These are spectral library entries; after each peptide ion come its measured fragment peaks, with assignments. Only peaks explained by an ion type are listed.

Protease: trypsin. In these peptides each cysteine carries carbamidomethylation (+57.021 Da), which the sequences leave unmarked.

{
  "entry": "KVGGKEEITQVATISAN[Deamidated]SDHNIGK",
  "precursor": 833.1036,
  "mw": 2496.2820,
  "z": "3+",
  "mass": [183.114, 186.124, 187.144, 197.129, 200.139, 201.124, 204.135, 212.102, 215.139, 228.136, 228.171, 230.114, 252.108, 317.218, 329.182, 373.211, 431.261, 470.312, 568.322, 728.392, 752.372, 770.376, 841.480, 867.401, 868.383, 885.408, 924.513, 956.446, 1025.469, 1043.477, 1070.585, 1156.558, 1169.652, 1257.608, 1310.641, 1328.646],
  "height": [4, 3, 17, 3, 4, 2, 31, 5, 5, 2, 6, 24, 4, 4, 4, 3, 5, 5, 26, 6, 4, 38, 20, 4, 9, 51, 9, 49, 5, 100, 14, 26, 16, 38, 10, 21],
  "label": ["internal IS-18", "y2-18", "internal IT-28", "internal IT-18", "internal QV-28", "internal IS", "y2", "internal TQ-18", "internal IT", "internal QV", "b2", "internal TQ", "internal HN", "y3", "internal TQV", "internal ATIS", "y4", "b5", "y5", "b7", "y7-18", "y7", "b8", "y8-18", "y8-17", "y8", "b9-18", "y9", "y10-18", "y10", "b10", "y11", "b11", "y12", "y13-18", "y13"]
}
Match probability: 0.99